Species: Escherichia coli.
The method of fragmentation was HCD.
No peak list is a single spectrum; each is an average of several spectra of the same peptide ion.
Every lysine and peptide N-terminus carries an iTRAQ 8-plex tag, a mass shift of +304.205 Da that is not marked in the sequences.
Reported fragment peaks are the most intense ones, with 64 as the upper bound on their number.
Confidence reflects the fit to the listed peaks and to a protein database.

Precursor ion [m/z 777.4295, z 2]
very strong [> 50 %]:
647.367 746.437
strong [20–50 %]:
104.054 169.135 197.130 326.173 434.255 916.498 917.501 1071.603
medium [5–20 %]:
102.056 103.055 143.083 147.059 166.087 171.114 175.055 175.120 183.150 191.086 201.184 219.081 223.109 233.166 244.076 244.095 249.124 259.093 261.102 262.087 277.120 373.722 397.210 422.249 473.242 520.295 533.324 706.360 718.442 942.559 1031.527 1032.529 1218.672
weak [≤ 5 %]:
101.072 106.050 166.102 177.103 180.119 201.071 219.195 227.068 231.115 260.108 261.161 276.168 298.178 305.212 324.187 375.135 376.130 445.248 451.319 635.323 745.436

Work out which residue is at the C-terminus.
Phenylalanine [F].

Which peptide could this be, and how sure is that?
EVNVPVEFIGF
Probability correct: 0.99

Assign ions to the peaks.
  746.437 b(4)
  647.367 b(3)
  326.173 PVE internal
  1071.603 b(7)
  434.255 b(1)
  718.442 a(4)
  533.324 b(2)
  166.087 y(1)
  942.559 b(6)
  223.109 y(2)
  102.056 imm(E)
  1218.672 b(8)
  473.242 PVEF internal
  305.212 cleaved tag

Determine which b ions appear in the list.
b1, b2, b3, b4, b6, b7 and b8.

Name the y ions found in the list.
y1 and y2.